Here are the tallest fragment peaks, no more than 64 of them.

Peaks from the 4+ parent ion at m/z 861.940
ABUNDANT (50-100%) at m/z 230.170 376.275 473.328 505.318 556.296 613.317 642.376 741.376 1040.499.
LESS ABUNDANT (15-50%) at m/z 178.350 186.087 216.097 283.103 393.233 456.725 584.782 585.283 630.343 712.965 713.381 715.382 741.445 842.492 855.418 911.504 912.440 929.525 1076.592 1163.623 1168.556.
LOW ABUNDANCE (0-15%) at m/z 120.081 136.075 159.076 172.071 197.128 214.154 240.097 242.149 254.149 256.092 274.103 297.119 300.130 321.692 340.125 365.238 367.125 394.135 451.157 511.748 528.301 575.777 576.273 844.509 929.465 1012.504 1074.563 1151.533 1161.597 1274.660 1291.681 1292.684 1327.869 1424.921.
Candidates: {"[+229.1629]-YYGQNGQQILSASQDGTLQSFSTVHEK[+229.1629]": 0.99}
PTMs: a TMT 6/10/11-plex tag on the N-terminus and a TMT 6/10/11-plex tag on K27
Share of listed intensity explained: 72%
Cleavages seen: 17 of 26
Observed mass: 3443.731 Da
Order taken from the database: I9-L18
Peak annotations:
120.081 → F immonium
136.075 → Y immonium
159.076 → SA internal
172.071 → NG internal
186.087 → GQ internal
214.154 → QI-CO internal
216.097 → SQ internal
230.170 → tag ion
242.149 → QI internal
256.092 → DGT-H2O internal
274.103 → DGT internal
300.130 → GQN internal
321.692 → y3++
365.238 → a1
376.275 → y1
393.233 → b1
505.318 → y2
528.301 → a2
556.296 → b2
613.317 → b3
642.376 → y3
713.381 → a4
741.376 → b4
741.445 → y4
842.492 → y5
855.418 → b5
912.440 → b6
929.525 → y6
1012.504 → a7
1040.499 → b7
1076.592 → y7
1151.533 → b8-NH3
1163.623 → y8
1168.556 → b8
1274.660 → y9-NH3
1291.681 → y9
1292.684 → y9 isotope

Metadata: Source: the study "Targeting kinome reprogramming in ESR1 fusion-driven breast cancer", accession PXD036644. The study's record names Homo sapiens and Mus musculus. Sample details: material: patient-derived xenograft tumor; clinical group: ER-positive breast cancer; fraction: 04. The digesting enzyme was trypsin. Mass spectrometer LTQ Orbitrap, fragmentation HCD.